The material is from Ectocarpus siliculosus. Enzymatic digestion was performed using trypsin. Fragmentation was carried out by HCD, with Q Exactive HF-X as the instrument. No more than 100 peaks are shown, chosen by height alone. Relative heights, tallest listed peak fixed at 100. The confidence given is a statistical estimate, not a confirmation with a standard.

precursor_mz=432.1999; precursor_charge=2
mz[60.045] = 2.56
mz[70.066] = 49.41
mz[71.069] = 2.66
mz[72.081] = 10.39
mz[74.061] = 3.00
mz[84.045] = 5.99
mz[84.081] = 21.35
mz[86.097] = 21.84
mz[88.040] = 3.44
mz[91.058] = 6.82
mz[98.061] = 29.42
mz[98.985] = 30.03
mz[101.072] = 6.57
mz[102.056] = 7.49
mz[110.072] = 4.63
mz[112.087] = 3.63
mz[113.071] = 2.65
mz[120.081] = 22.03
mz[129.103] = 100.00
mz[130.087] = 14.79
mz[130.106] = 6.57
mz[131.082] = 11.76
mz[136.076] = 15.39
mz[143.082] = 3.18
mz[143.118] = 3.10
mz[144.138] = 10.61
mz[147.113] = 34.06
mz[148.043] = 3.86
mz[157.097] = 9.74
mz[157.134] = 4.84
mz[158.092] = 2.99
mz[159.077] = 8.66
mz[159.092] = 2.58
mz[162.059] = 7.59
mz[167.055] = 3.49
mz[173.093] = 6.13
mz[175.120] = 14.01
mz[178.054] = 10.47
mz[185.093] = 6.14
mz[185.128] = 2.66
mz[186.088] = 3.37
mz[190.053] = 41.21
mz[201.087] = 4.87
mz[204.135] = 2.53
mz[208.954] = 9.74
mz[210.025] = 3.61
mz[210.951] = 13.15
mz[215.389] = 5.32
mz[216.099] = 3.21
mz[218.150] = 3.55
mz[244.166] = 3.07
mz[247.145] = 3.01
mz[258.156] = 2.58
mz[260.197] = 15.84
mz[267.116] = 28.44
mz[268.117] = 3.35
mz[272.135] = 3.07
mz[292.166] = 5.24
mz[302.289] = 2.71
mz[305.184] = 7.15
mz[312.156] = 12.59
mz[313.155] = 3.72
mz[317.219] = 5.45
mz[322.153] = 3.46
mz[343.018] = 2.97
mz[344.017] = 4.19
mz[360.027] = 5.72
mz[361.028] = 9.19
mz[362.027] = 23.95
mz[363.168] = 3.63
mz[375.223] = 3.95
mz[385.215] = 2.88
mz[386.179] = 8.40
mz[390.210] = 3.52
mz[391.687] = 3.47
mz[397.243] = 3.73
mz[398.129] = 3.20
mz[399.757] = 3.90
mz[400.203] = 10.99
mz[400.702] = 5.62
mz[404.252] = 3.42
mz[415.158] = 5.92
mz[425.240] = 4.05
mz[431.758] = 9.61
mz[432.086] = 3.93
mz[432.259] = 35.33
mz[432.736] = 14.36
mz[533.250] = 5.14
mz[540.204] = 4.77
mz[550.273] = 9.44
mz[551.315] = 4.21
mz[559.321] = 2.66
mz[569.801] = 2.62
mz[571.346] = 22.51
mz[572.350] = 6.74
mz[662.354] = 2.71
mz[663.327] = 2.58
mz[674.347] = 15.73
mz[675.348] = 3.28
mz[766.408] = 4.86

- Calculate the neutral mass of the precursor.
  By the relation M = (m/z − 1.00728) × 2, M is 862.385 Da.

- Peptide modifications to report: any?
  Yes. To report: acetylation on the N-terminus and oxidation on M1.

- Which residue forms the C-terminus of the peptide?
  K, that is, lysine.

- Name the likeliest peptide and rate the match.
  (ac)-M(ox)DNQGIK
Certainty: confident, 99%

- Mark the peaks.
  immonium Q-NH3 84.045, immonium K-NH3 84.081, immonium L/I 86.097, immonium D 88.040, immonium Q 101.072, y1-H2O 129.103, y1-NH3 130.087, y1-H2O+i 130.106, y1 147.113, a1 162.059, b1 190.053, y2 260.197, y3 317.219, parent-CH4SO²⁺ 400.203, parent-CH4SO²⁺+i 400.702, b5-CH4SO 540.204, y5 559.321, y6 674.347, y6+i 675.348

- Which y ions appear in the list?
  y1, y2, y3, y5 and y6.

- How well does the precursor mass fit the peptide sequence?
  The error is -0.3 ppm, given a calculated m/z of 432.2000.